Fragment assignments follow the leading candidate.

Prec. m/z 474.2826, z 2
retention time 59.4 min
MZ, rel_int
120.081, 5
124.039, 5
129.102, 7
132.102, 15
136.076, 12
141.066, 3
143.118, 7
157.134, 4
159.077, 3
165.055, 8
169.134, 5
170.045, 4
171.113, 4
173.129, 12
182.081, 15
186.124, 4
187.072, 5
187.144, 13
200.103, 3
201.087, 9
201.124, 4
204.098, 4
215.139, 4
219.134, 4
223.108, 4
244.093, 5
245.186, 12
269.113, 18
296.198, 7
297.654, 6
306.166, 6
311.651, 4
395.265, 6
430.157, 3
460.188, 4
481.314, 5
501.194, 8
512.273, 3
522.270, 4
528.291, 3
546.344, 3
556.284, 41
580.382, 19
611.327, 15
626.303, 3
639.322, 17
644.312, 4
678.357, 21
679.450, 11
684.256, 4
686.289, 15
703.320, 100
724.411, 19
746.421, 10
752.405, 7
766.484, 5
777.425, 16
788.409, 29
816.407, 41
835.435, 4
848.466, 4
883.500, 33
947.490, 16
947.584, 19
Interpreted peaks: 182.08: y1 +Y | 269.11: y2 +S | 186.12: b2 +GK | 481.31: b5 +VPV | 580.38: b6 +V | 679.45: b7 +V | 766.48: b8 +S | 136.08: Imm-Y
Sequence: GKVPVVVSY [0.90]
Formula: C45H74N10O12
Calculated monoisotopic mass: 946.5488 Da
Share of listed intensity explained: 12%
Bond coverage: 5 of 8
Organism: Homo sapiens
Observed mass: 946.551 Da
Order not fixed by the main ion series: G1-K2, V3-V5

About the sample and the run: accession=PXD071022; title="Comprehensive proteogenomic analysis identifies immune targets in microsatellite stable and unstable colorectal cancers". Biological source: Homo sapiens. Experimental condition: material: primary tumor tissue (colon); clinical group: colorectal adenocarcinoma; extract: HLA class I peptides (W6/32 immunoprecipitation). The peptides were measured without protease digestion. The experiment used Orbitrap Ascend as its mass spectrometer.